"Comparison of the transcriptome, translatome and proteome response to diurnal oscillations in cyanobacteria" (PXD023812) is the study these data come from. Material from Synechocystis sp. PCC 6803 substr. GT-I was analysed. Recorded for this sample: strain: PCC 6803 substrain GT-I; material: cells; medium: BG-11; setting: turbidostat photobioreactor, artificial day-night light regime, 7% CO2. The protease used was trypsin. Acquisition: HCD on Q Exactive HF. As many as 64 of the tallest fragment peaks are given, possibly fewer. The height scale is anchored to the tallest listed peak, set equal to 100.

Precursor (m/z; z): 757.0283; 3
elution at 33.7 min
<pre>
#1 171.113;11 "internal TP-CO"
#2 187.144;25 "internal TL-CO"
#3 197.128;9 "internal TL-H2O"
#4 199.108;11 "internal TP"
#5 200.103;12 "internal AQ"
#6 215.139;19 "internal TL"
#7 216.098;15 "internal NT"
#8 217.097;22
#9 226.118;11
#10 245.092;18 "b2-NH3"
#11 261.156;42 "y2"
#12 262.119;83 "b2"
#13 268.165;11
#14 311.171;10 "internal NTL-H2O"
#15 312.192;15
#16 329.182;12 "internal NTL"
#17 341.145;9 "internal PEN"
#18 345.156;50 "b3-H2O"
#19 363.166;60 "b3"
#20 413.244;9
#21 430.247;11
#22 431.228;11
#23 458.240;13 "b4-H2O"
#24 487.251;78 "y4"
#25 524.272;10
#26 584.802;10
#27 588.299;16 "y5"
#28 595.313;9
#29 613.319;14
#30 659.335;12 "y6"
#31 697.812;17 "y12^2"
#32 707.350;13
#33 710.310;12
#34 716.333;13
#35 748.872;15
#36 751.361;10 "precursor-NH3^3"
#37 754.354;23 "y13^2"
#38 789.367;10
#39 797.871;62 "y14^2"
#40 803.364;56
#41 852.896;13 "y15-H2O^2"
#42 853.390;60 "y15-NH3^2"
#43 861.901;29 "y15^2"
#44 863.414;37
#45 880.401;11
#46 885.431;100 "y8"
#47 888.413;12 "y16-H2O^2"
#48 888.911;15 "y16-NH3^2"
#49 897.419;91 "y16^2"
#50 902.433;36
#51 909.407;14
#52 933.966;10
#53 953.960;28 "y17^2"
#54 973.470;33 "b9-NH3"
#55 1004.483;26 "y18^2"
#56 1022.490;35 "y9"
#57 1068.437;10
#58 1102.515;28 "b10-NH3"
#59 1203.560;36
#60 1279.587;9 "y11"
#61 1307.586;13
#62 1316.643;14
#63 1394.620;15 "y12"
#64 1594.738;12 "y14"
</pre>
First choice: FNTLAQSLDEQHPEATPENK (confidence 99%)
Chemical formula: C97H149N27O36 | Calculated monoisotopic mass: 2268.0659 Da | Mass error: -1.2 ppm | Intensity explained: 72% | Cleavages seen: 14 of 19 | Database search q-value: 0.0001